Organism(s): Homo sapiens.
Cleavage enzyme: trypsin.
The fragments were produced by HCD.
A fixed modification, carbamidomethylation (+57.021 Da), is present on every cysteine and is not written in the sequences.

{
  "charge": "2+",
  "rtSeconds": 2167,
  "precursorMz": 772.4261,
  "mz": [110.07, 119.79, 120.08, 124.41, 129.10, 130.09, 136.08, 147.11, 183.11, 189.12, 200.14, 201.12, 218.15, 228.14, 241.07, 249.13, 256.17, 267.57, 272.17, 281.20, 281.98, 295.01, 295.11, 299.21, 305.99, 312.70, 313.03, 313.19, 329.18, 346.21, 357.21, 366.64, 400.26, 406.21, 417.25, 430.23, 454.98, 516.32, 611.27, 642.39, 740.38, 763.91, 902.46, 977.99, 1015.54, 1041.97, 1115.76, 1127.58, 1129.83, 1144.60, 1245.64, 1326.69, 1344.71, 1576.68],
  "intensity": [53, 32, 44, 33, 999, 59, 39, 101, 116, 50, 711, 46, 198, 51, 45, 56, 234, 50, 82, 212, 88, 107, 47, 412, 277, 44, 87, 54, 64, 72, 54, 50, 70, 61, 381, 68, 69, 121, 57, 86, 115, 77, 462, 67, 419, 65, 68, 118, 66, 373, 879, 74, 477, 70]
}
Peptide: AKVTELEQQ(deam)VAQAK
Confidence in the match: 50%
Alternatives: AKVTELEQ(deam)QVAQAK, 50%
The doubt is over which residue is modified.
Neutral mass: 1542.838 Da
Ions assigned for the first candidate:
129.10 → y1-H2O
130.09 → y1-NH3
147.11 → y1
183.11 → b2-NH3
200.14 → b2
201.12 → y2-NH3
218.15 → y2
281.20 → b3-H2O
299.21 → b3
329.18 → y3-NH3
346.21 → y3
400.26 → b4
417.25 → y4
516.32 → y5
642.39 → b6
763.91 → precursor-NH3++
902.46 → y8
1015.54 → y9
1127.58 → b10
1144.60 → y10
1245.64 → y11
1326.69 → b12
1344.71 → y12